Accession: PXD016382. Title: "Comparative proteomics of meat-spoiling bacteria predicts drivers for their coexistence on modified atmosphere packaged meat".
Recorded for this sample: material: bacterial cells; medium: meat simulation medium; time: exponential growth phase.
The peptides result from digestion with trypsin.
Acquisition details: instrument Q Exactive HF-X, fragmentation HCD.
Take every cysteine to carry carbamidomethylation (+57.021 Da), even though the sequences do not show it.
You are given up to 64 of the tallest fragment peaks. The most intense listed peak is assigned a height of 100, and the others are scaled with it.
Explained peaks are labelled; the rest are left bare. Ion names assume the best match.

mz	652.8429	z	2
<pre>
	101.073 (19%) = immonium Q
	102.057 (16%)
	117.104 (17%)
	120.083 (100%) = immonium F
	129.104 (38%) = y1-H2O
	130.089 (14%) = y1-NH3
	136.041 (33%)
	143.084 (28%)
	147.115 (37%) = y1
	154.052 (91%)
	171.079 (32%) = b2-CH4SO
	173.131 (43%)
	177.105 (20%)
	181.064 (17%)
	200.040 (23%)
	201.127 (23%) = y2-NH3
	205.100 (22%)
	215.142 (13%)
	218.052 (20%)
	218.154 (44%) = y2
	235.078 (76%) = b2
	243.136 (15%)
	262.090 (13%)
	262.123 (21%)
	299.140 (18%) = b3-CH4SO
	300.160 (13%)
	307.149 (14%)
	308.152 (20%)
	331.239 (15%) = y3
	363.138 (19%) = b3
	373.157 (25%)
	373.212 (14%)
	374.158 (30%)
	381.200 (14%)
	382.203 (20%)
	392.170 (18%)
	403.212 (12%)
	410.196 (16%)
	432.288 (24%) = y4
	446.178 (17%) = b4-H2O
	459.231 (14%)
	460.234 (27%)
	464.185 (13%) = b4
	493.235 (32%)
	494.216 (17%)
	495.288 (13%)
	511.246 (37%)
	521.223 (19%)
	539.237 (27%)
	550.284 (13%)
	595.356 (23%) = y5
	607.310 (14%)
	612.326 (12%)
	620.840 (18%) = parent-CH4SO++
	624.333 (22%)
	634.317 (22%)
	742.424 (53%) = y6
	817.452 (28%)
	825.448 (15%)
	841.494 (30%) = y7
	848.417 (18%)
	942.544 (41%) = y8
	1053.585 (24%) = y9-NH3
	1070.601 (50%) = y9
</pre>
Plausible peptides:
1. SM[Oxidation]QTVFYTIAK | almost certain, 99%
PTMs: oxidation on M2; Formula: C59H93N13O18S; Calculated mass: 1303.6482 Da; Error: +17.6 ppm; Share of listed intensity explained: 44%; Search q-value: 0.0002; Taxon: Brochothrix thermosphacta; Observed mass: 1303.671 Da; Order taken from the database: S1-M2